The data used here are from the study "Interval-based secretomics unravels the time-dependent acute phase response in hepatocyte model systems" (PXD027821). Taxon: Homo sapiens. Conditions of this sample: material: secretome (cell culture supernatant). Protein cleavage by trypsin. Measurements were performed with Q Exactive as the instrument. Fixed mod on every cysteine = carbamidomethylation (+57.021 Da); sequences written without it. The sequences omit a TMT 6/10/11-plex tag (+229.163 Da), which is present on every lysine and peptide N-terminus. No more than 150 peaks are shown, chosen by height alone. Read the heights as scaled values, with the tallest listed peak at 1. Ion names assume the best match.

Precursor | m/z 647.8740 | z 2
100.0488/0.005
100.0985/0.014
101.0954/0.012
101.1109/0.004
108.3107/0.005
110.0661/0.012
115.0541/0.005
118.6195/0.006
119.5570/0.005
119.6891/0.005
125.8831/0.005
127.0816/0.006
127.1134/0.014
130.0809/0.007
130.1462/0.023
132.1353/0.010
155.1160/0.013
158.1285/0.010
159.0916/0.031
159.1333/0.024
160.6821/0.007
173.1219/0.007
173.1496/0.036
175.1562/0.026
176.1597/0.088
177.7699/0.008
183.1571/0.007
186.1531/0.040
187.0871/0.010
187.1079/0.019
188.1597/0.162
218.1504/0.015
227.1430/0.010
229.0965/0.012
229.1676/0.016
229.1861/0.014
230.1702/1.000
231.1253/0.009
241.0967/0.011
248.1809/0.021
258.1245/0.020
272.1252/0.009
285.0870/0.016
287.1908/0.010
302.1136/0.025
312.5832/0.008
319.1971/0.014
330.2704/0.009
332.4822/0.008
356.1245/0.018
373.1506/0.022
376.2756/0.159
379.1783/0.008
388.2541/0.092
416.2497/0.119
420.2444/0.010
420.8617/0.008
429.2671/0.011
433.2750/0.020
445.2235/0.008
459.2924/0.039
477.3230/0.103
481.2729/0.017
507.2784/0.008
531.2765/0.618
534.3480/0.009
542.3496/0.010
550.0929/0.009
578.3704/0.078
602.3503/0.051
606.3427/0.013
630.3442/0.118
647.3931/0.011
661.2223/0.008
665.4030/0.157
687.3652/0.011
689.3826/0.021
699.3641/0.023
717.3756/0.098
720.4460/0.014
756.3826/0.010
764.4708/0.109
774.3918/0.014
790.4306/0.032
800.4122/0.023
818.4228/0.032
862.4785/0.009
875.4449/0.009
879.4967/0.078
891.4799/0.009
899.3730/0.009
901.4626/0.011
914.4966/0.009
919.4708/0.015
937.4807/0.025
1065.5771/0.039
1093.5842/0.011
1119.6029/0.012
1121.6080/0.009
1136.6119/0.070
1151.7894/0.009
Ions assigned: y1 376.2756, y2 477.3230, y3 578.3704, y4 665.4030, y5 764.4708, y6 879.4967, b1 416.2497, b2 531.2765, b3 630.3442, b4 717.3756, b5 818.4228, b6 919.4708, y4-H2O 647.3931, y6-NH3 862.4785, b4-H2O 699.3641, b5-H2O 800.4122, b6-H2O 901.4626, a1 388.2541, a3 602.3503, a4 689.3826, a5 790.4306, a6 891.4799, VS internal 187.1079, imm W 159.0916, cleaved tag 230.1702, tag reporter 130.1462
Best candidate: WDVSTTK, very strong
Mods: only the fixed ones
Molecular formula: C53[13C]8H97N11[15N]2O17
Monoisotopic mass: 1293.7334 Da
Precursor mass error: +0.0 ppm
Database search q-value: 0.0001
Protein: Bifunctional glutamate/proline--tRNA ligase (EPRS1, P07814)
Species: Homo sapiens